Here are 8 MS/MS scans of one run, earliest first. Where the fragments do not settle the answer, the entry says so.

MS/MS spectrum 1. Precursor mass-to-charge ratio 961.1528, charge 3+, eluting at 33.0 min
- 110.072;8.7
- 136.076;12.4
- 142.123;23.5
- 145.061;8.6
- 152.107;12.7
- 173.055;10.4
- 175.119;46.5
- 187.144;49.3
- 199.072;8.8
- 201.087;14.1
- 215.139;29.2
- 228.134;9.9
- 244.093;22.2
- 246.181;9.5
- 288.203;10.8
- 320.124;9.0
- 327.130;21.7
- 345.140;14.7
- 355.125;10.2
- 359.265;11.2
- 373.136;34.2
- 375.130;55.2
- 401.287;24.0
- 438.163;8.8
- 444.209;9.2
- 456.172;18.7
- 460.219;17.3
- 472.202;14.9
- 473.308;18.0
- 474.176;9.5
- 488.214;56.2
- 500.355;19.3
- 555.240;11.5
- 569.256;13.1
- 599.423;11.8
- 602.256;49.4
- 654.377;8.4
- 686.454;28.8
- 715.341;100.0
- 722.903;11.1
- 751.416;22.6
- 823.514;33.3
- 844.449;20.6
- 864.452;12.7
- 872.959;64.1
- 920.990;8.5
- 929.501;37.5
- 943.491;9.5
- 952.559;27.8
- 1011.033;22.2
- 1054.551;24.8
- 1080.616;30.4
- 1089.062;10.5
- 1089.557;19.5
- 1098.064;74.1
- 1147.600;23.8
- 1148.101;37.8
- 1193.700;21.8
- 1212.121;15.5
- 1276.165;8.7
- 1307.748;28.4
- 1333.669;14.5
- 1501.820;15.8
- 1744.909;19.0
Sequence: LTN[+0.9840]GAEVSSYIGGEGHNLQEHSVVLIR as its M+1 isotope
Estimated confidence: 90%
Annotation:
mz,ion
1098.064,y20++
872.959,y16++
187.144,a2+
175.119,y1+
1148.101,y21++ iso1
929.501,y17++
373.136,internal N[+0.9840]GAE
823.514,y7+
1080.616,y9+
215.139,b2+
686.454,y6+
1307.748,y11+
952.559,y8+
1054.551,y19++
401.287,y3+
1147.600,y21++
751.416,y13++
244.093,internal N[+0.9840]GA
1011.033,y18++
1193.700,y10+
844.449,y15++
1089.557,y20-NH3++
500.355,y4+
1744.909,y16+
1501.820,y13+
1212.121,y22++
345.140,internal TN[+0.9840]GA
1333.669,y25++
201.087,internal AE
569.256,b6-H2O+
864.452,y16-NH3++
136.076,imm Y
599.423,y5+
722.903,y12++
288.203,y2+
1089.062,y20-H2O++
173.055,internal N[+0.9840]G
228.134,internal NL
110.072,imm H
145.061,internal N[+0.9840]G-CO
920.990,y17-NH3++
654.377,y11++

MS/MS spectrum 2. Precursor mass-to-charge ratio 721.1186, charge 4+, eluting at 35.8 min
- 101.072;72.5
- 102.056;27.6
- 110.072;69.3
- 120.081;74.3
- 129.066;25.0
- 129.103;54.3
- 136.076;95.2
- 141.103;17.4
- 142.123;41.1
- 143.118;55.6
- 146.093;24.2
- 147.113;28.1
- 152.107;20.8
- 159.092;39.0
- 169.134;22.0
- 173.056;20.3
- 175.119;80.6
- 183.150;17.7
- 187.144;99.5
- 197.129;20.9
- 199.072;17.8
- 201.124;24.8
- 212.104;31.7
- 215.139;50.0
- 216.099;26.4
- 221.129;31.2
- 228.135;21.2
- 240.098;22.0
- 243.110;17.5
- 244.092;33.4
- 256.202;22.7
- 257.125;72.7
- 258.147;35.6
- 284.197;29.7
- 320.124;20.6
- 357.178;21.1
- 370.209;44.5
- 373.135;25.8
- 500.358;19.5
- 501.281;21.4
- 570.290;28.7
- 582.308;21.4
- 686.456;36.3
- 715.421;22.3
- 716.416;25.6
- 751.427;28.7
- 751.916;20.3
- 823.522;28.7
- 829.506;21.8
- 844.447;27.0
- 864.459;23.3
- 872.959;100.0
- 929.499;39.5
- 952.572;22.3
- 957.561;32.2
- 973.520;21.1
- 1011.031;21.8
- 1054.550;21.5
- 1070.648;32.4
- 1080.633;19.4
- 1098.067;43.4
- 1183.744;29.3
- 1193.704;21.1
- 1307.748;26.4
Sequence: LTN[+0.9840]GAEVSSYIGGEGHNLQEHSVVLIR as its M+1 isotope
Estimated confidence: 90%
Annotation:
mz,ion
872.959,y16++
187.144,a2+
136.076,imm Y
175.119,y1+
101.072,imm Q
110.072,imm H
215.139,b2+
1098.067,y20++
929.499,y17++
686.456,y6+
244.092,internal N[+0.9840]GA
751.427,y13++
823.522,y7+
102.056,imm E
844.447,y15++
1307.748,y11+
373.135,internal N[+0.9840]GAE
129.066,internal GA
864.459,y16-NH3++
952.572,y8+
1011.031,y18++
1054.550,y19++
582.308,y16+++
501.281,y13+++
228.135,internal NL
1193.704,y10+
357.178,internal GAEV
197.129,b2-H2O+
173.056,internal N[+0.9840]G
500.358,y4+
1080.633,y9+

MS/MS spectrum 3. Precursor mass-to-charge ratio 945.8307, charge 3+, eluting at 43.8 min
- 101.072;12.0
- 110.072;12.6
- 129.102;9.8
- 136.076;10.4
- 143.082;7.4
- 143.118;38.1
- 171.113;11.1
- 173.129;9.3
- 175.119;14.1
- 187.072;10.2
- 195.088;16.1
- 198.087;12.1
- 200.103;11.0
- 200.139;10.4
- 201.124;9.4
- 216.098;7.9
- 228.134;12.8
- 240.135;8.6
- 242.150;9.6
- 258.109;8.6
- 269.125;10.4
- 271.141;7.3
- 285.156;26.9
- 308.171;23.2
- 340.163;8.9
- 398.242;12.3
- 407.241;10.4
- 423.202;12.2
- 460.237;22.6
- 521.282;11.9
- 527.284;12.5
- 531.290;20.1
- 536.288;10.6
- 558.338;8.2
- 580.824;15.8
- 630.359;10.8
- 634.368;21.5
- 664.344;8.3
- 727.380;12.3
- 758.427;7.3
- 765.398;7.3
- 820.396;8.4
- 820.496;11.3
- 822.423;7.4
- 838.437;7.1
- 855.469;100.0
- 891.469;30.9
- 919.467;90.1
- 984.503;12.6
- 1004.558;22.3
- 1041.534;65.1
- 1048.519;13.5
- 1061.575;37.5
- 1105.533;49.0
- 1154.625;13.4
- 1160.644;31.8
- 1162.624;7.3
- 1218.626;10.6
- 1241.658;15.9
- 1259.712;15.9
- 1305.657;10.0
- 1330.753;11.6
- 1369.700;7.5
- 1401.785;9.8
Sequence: GHLVNIGEAIGVVAAQSIGEPGTQLTM[+15.9949]R as its M+1 isotope
Estimated confidence: 95%
Annotation:
mz,ion
855.469,y8-CH4SO+
919.467,y8+
1041.534,y10-CH4SO+
1105.533,y10+
143.118,internal IG-CO
1061.575,b11+
1160.644,b12+
891.469,b9+
285.156,internal NIG
308.171,b3+
460.237,y8++
1004.558,b10+
634.368,b6+
531.290,b11++
195.088,b2+
1241.658,y12-CH4SO+
1259.712,b13+
580.824,b12++
175.119,y1+
1048.519,y9+
1154.625,y11-CH4SO+
228.134,internal NI
110.072,imm H
423.202,y3+
198.087,internal QS-H2O
101.072,imm Q
521.282,b5+
1330.753,b14+
171.113,internal IG
200.103,internal AQ
630.359,b13++
536.288,y4+
1218.626,y11+
200.139,internal NI-CO
407.241,b4+
187.072,internal GE
1305.657,y12+
1401.785,b15+
242.150,internal QL
201.124,internal SI
173.129,internal SI-CO
258.109,internal GEA
664.344,y5+
216.098,internal QS
1369.700,y13-CH4SO+
143.082,internal AA
271.141,internal AAQ
765.398,y6+

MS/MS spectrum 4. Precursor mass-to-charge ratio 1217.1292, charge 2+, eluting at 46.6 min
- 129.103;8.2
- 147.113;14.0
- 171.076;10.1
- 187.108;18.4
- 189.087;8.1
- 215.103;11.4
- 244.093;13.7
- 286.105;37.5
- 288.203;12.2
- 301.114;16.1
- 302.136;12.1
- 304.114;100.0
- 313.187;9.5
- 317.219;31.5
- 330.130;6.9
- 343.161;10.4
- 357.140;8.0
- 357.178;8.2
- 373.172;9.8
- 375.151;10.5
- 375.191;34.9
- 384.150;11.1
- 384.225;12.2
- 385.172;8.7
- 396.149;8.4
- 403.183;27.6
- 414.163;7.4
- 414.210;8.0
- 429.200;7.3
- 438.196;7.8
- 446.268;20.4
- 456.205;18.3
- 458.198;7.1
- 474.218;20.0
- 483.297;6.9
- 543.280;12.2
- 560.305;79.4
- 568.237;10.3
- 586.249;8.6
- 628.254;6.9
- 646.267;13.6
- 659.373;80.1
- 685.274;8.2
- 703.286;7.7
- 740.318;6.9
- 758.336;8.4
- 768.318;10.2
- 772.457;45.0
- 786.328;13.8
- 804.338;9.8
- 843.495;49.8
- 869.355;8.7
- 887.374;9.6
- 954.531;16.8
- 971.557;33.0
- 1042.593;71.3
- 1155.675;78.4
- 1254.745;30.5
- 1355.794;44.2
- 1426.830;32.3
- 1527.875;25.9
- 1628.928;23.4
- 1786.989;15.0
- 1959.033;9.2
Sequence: TSDVAGDGTTTATVLAQAIVNEGLK as its M+1 isotope
Estimated confidence: 99%
Annotation:
mz,ion
304.114,b3+
659.373,y6+
560.305,y5+
1155.675,y11+
1042.593,y10+
843.495,y8+
772.457,y7+
1355.794,y13+
286.105,b3-H2O+
375.191,a4+
971.557,y9+
1426.830,y14+
317.219,y3+
1254.745,y12+
403.183,b4+
1527.875,y15+
1628.928,y16+
474.218,b5+
187.108,internal DV-CO
456.205,b5-H2O+
954.531,y9-NH3+
301.114,internal NEG
1786.989,y18+
147.113,y1+
786.328,b9-H2O+
244.093,internal NE
646.267,b7+
384.225,internal LAQA
543.280,y5-NH3+
302.136,internal SDV
215.103,internal DV
375.151,internal DGTT
343.161,internal VNE
171.076,b2-H2O+
804.338,b9+
373.172,internal SDVA
887.374,b10-H2O+
313.187,internal LAQ
1959.033,y20+
385.172,b4-H2O+
129.103,y1-H2O+
685.274,b8-H2O+
189.087,b2+
703.286,b8+
628.254,b7-H2O+

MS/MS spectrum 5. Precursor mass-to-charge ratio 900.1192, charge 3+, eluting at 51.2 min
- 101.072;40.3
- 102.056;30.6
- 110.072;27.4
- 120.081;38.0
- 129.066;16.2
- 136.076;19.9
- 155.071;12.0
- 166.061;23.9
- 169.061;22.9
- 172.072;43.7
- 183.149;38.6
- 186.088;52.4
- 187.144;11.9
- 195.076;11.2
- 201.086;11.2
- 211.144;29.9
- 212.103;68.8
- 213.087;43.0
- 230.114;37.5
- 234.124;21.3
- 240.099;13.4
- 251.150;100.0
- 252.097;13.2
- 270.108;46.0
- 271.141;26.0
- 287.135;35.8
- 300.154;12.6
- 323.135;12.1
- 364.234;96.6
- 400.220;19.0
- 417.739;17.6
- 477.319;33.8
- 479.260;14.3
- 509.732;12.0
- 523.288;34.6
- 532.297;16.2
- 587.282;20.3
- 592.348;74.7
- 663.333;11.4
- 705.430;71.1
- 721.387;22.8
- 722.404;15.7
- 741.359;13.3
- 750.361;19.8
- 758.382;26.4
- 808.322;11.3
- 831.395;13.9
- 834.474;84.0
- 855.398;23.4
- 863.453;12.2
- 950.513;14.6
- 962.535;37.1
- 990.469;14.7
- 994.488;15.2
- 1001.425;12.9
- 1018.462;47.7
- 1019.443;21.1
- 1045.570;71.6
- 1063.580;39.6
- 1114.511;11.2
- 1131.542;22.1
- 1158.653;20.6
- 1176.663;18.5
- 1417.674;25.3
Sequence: AEVFDVANAIVDGTDAIMLSAETASGK as its M+3 isotope
Estimated confidence: 55%
Annotation:
mz,ion
120.081,imm F
102.056,imm E
750.361,y8+
994.488,y10+
300.154,b3+
863.453,y9+
663.333,y7+
201.086,b2+

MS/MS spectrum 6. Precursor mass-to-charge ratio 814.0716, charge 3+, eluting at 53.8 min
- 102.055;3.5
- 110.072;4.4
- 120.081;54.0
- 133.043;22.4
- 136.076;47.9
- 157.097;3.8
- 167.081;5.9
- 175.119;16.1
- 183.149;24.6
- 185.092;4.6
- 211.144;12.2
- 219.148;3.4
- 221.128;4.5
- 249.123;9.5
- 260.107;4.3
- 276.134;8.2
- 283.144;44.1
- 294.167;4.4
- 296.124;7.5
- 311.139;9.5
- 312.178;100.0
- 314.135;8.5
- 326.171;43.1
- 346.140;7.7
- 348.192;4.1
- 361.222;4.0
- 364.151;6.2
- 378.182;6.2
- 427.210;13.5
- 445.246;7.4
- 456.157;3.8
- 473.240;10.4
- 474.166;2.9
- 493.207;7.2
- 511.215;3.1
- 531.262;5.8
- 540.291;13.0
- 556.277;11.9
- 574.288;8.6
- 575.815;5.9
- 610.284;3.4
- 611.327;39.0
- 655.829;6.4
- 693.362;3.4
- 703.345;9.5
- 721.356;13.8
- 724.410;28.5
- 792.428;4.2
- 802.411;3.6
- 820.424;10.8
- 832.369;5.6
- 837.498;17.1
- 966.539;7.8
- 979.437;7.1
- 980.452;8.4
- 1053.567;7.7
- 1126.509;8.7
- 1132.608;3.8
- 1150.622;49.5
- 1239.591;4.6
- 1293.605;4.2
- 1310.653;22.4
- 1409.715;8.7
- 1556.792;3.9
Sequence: FYPLDFTFVC[+57.0215]PSELIALDHR
Estimated confidence: 99%
Annotation:
mz,ion
312.178,y2+
120.081,imm F
1150.622,y10+
136.076,imm Y
283.144,a2+
326.171,internal PLD
611.327,y5+
724.410,y6+
183.149,internal PL-CO
133.043,imm C(cam)
1310.653,y11+
837.498,y7+
175.119,y1+
721.356,internal PLDFTF
427.210,y3+
540.291,y4+
211.144,internal PL
820.424,y14-H2O++
473.240,internal PLDF
249.123,internal FT
311.139,b2+
1409.715,y12+
574.288,internal PLDFT
314.135,internal PSE
966.539,y8+
1053.567,y9+
346.140,internal DFT-H2O
296.124,internal PSE-H2O
655.829,y11++
364.151,internal DFT
575.815,y10++
167.081,internal PS-H2O
185.092,internal PS
221.128,internal FT-CO
294.167,y2-H2O+
110.072,imm H
260.107,internal VC[+57.0215]
348.192,internal TFV
1556.792,y13+
1132.608,y10-H2O+
157.097,internal PS-CO
102.055,imm E
474.166,internal C[+57.0215]PSE

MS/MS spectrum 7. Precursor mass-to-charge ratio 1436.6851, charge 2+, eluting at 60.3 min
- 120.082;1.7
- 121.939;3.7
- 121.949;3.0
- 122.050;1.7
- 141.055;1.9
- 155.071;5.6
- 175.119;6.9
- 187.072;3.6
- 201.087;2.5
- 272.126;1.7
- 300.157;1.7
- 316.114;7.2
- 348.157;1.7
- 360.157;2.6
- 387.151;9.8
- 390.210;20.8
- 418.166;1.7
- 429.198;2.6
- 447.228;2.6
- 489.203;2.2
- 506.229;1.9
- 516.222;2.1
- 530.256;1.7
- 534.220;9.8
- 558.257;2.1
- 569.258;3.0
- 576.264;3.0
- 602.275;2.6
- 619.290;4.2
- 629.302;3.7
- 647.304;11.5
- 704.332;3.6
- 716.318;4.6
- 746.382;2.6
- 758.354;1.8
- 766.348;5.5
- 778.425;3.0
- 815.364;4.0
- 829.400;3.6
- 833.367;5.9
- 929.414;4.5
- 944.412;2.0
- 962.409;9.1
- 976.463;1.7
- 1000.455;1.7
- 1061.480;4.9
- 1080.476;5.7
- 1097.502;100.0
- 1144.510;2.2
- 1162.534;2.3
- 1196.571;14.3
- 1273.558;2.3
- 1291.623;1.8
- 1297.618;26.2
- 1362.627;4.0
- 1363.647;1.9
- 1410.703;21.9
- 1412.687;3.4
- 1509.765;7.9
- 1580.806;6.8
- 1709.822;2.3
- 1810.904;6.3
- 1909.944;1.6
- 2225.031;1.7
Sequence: DAEAFLGEEVTEAVITVPAYFNDSQR as its M+1 isotope
Estimated confidence: 99%
Annotation:
mz,ion
1097.502,y9+
1297.618,y11+
1410.703,y12+
390.210,y3+
1196.571,y10+
647.304,b6+
387.151,b4+
534.220,b5+
962.409,b9+
1509.765,y13+
316.114,b3+
175.119,y1+
1580.806,y14+
1810.904,y16+
833.367,b8+
1080.476,y9-NH3+
766.348,y6+
1061.480,b10+
929.414,y7+
815.364,b8-H2O+
704.332,b7+
187.072,b2+
447.228,internal FLGE
746.382,y13-H2O++
429.198,internal LGEE
201.087,internal AE
1273.558,b12-H2O+
1162.534,b11+
1144.510,b11-H2O+
506.229,a5+
348.157,internal EAF
120.082,imm F
300.157,internal LGE
1000.455,y8+
272.126,internal AEA

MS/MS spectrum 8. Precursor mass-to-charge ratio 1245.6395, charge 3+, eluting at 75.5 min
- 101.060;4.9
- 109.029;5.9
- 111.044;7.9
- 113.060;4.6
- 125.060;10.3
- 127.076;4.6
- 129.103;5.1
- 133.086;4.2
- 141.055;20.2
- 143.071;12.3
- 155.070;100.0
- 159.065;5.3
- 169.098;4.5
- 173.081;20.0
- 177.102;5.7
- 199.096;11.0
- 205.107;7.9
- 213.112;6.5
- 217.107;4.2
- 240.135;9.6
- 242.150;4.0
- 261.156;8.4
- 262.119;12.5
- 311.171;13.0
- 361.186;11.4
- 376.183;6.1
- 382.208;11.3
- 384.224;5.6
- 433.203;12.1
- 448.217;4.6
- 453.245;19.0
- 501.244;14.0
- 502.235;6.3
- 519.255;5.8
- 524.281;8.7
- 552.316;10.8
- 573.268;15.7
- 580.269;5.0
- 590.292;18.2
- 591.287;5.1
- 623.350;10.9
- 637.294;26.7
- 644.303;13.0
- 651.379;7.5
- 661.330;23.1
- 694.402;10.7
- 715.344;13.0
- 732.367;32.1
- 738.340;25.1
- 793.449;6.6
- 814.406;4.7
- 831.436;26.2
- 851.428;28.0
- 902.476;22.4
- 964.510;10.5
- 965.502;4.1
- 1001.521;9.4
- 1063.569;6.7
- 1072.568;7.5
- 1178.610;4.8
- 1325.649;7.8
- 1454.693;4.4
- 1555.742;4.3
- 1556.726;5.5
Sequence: [+57.0215]-FGVSAAAAVAVAAPAAAAAVVEEQTEFDVILTGFGDNK
Estimated confidence: 70%
Annotation:
mz,ion
732.367,b8+
851.428,y8+
637.294,y6+
831.436,b9+
738.340,y7+
661.330,b7+
902.476,b10+
453.245,internal PAAAAA
590.292,b6+
501.244,b5-H2O+
311.171,internal AAPA
262.119,b2+
433.203,y4+
361.186,b3+
382.208,internal PAAAA
964.510,y9+
240.135,internal AAP
261.156,y2+
1325.649,y12+
1072.568,b12+
1063.569,y10+
376.183,y3+
519.255,b5+
177.102,a1+
129.103,y1-H2O+
580.269,y5+
1178.610,y11+
448.217,b4+
169.098,internal AP
1454.693,y13+
1555.742,y14+
217.107,y4++
242.150,internal AAV

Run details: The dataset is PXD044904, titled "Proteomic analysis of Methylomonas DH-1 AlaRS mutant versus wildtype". Material from Methylomonas sp. was analysed. The sample: strain: DH-1; material: cells; medium: nitrate mineral salts medium with 20% methane. The proteins had been digested by trypsin. The mass spectrometer used was Q Exactive Plus, with HCD as the fragmentation method.